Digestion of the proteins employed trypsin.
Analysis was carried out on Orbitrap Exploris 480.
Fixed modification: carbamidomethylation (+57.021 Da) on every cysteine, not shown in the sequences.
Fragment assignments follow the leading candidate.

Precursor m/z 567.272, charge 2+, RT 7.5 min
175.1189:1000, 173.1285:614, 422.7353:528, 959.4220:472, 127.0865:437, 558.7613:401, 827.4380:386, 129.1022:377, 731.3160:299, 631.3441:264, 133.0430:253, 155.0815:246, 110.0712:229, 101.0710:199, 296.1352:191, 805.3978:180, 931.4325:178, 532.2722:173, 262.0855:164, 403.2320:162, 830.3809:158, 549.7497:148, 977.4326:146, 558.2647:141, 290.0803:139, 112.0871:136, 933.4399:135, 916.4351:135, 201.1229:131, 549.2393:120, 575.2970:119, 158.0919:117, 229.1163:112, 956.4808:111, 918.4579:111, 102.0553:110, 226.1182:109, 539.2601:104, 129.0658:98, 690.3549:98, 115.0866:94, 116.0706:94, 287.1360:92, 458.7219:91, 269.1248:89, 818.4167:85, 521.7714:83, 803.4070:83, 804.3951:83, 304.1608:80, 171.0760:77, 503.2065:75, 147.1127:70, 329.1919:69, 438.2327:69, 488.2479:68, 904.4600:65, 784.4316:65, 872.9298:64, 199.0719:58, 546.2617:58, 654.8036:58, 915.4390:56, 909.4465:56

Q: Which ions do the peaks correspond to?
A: 175.1189 [y1], 304.1608 [y2], 403.2320 [y3], 532.2722 [y4], 631.3441 [y5], 422.7353 [y7^2], 290.0803 [b2], 503.2065 [b4], 731.3160 [b6], 830.3809 [b7], 959.4220 [b8], 158.0919 [y1-17], 287.1360 [y2-17], 827.4380 [y7-17], 956.4808 [y8-17], 133.0430 [a1], 262.0855 [a2], 931.4325 [a8], 558.2647 [prec-18^2], 558.7613 [prec-17^2], 201.1229 [int VE-28], 229.1163 [int VE], 102.0553 [imm E], 112.0871 [imm R-17]

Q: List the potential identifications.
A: CEGRVEVER
How sure: firm, 99%

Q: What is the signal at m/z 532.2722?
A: Peak at m/z 532.2722, assigned y4: the last 4 residues (EVER), charge 1+.

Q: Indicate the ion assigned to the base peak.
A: You are looking at y1 at m/z 175.1189, which corresponds to the last residue (R), charge 1+.